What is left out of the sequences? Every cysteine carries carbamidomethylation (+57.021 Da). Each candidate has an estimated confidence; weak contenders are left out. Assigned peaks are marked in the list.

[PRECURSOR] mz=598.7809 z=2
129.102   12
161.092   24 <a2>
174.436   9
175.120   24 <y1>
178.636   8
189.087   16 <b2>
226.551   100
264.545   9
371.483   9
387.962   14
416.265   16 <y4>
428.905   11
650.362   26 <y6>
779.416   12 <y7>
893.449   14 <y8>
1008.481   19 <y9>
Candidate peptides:
* TSDNESFAAVR	0.99
Calculated mass: 1195.5469 Da; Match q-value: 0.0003; From protein: cystathionine beta-synthase (FOMPIDRAFT_1023630, S8EBL8); Measured neutral mass: 1195.547 Da

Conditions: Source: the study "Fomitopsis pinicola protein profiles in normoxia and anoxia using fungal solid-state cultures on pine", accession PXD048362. The biological material was derived from Fomitopsis pinicola. Proteolysis was carried out with trypsin. Measurements were performed with Orbitrap Exploris 480 as the instrument.